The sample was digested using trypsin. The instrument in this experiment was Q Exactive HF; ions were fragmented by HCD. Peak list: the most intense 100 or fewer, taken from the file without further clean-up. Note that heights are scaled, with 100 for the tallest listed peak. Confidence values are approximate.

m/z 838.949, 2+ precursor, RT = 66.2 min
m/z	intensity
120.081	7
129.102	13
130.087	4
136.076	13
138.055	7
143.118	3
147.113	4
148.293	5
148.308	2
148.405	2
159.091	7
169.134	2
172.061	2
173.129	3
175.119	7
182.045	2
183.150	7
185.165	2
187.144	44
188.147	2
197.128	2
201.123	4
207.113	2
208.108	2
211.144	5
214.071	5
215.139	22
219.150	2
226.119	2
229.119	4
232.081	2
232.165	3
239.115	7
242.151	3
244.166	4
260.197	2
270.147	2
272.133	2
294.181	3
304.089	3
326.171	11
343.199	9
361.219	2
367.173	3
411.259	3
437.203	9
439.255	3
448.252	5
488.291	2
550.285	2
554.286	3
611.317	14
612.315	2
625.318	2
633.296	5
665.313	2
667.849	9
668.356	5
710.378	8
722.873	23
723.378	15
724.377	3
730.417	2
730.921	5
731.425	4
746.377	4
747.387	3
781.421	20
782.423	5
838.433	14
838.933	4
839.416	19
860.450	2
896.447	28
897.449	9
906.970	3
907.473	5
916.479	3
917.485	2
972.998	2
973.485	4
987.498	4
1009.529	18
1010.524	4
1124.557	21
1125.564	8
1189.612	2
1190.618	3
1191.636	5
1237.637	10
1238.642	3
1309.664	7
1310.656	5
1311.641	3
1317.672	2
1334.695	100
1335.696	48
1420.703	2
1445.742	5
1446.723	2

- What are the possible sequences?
  TLQPLDIDAVYSSVR
Estimated probability: 99%

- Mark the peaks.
  175.119 -> y1; 361.219 -> y3; 448.252 -> y4; 611.317 -> y5; 710.378 -> y6; 781.421 -> y7; 896.447 -> y8; 1009.529 -> y9; 1124.557 -> y10; 1237.637 -> y11; 1334.695 -> y12; 667.849 -> y12^2; 215.139 -> b2; 343.199 -> b3; 1317.672 -> y12-17; 1445.742 -> y13-17; 722.873 -> y13-18^2; 197.128 -> b2-18; 326.171 -> b3-17; 187.144 -> a2; 183.150 -> internal-PL-28; 201.123 -> internal-LD-28; 211.144 -> internal-PL; 226.119 -> internal-QP; 229.119 -> internal-LD; 242.151 -> internal-LQ; 437.203 -> internal-VYSS; 439.255 -> internal-PLDI; 554.286 -> internal-PLDID; 625.318 -> internal-PLDIDA; 136.076 -> Imm-Y; 188.147 -> a2 13C; 612.315 -> y5 13C; 668.356 -> y12^2 13C; 723.378 -> y13-18^2 13C; 782.423 -> y7 13C; 897.449 -> y8 13C; 1010.524 -> y9 13C; 1125.564 -> y10 13C; 1238.642 -> y11 13C; 1335.696 -> y12 13C

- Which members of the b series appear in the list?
  b2 and b3.

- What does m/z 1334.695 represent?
  You are looking at y12 at m/z 1334.695, which corresponds to the last 12 residues (PLDIDAVYSSVR), charge 1+.